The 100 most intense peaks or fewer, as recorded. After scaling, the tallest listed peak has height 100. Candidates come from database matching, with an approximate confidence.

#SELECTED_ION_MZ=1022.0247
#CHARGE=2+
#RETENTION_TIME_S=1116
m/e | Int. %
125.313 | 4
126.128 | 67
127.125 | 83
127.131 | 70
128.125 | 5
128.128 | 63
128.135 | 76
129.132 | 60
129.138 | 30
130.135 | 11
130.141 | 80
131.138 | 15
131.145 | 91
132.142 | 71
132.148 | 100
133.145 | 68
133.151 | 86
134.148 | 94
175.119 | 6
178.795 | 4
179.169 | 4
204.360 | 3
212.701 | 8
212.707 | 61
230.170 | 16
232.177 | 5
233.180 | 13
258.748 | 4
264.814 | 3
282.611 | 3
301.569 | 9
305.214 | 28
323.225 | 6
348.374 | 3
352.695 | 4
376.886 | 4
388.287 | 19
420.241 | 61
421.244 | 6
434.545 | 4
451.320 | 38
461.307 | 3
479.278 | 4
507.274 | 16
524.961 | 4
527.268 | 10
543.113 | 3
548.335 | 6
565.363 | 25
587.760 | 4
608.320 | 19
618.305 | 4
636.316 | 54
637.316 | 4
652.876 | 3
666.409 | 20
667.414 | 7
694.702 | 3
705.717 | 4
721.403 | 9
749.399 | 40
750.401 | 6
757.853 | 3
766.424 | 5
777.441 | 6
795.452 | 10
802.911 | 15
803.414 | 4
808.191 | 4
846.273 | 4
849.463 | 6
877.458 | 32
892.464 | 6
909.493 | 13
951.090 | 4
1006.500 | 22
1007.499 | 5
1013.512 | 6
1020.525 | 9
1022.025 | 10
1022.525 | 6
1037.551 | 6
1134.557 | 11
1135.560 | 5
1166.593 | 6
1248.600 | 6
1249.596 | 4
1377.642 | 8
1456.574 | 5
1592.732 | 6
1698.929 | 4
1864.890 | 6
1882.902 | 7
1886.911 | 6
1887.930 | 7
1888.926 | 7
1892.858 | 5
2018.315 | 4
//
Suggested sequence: (+304.21)-DSELQEQNETNK(+304.21)
Reliability: firm, 99%
PTMs: a TMTpro tag on the N-terminus and a TMTpro tag on K12
Formula: C72[13C]14H141N19[15N]4O33
Monoisotopic mass: 2042.0413 Da
Precursor error: -3.2 ppm
Matched intensity: 84%
Backbone bonds with an ion: 11 of 11
Protein: Methionine synthase reductase (Mtrr, Q498R1)
Species: Rattus norvegicus
Neutral mass: 2042.035 Da
Peak labels: [(126.128, "tag reporter"), (127.125, "tag reporter"), (127.131, "tag reporter"), (128.125, "tag reporter"), (128.128, "tag reporter"), (128.135, "tag reporter"), (129.132, "tag reporter"), (129.138, "tag reporter"), (130.135, "tag reporter"), (130.141, "tag reporter"), (131.138, "tag reporter"), (131.145, "tag reporter"), (132.142, "tag reporter"), (132.148, "tag reporter"), (133.145, "tag reporter"), (133.151, "tag reporter"), (134.148, "tag reporter"), (305.214, "whole tag"), (420.241, "b1"), (421.244, "b1 M+1"), (451.320, "y1"), (479.278, "a2"), (507.274, "b2"), (548.335, "y2-NH3"), (565.363, "y2"), (608.320, "a3"), (618.305, "b3-H2O"), (636.316, "b3"), (637.316, "b3 M+1"), (666.409, "y3"), (667.414, "y3 M+1"), (721.403, "a4"), (749.399, "b4"), (750.401, "b4 M+1"), (777.441, "y4-H2O"), (795.452, "y4"), (849.463, "a5"), (877.458, "b5"), (892.464, "y5-NH3"), (909.493, "y5"), (1006.500, "b6"), (1007.499, "b6 M+1"), (1013.512, "p-NH3++"), (1022.025, "p++"), (1022.525, "p++ M+1"), (1037.551, "y6"), (1134.557, "b7"), (1135.560, "b7 M+1"), (1166.593, "y7"), (1248.600, "b8"), (1249.596, "b8 M+1"), (1377.642, "b9"), (1592.732, "b11")]

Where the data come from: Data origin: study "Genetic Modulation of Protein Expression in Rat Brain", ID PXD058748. The material is from Rattus norvegicus. Conditions of this sample: material: whole brain. Digestion was done with trypsin. Fragmentation by HCD; spectra measured on Orbitrap Fusion.